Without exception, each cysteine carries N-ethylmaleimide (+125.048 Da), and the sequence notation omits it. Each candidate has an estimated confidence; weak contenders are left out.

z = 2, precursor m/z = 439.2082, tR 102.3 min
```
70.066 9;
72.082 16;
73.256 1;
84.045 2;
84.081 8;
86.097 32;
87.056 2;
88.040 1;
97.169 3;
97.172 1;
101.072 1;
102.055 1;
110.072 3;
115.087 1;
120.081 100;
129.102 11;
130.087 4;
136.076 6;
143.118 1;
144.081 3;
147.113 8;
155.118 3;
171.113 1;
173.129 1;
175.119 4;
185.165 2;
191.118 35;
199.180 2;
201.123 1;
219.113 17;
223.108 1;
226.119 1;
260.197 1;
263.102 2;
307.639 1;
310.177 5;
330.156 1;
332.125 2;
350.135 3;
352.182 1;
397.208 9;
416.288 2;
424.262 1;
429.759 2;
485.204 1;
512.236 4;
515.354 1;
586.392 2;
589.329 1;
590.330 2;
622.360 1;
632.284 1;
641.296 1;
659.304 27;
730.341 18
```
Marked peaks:
147.113 → y1 +K
310.177 → y2 +Y
397.208 → y3 +S
512.236 → y4 +D
659.304 → y5 +F
330.156 → y5++
730.341 → y6 +A
219.113 → b2 +FA
129.102 → y1-H2O
130.087 → y1-NH3
641.296 → y5-H2O
191.118 → a2
263.102 → internal FD
332.125 → internal FDS-H2O
350.135 → internal FDS
84.081 → imm(K-NH3)
88.040 → imm(D)
120.081 → imm(F)
136.076 → imm(Y)
Sequences that fit: {"FAFDSYK": "99%"}
Modifications: none
Formula: C43H56N8O12
Monoisotopic mass: 876.4018 Da
Cleavages seen: 6 of 6
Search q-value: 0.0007
Source protein: Aldehyde oxidase 1 (AOX1, Q9VF53)
Position in protein: 395-401
Precursor neutral mass: 876.402 Da

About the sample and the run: Species: Drosophila melanogaster. Recorded for this sample: strain: S2R+; material: cells; genotype: control knockdown (lacZ dsRNA). The protein sample was treated with trypsin for digestion. Instrument: Q Exactive Plus, HCD.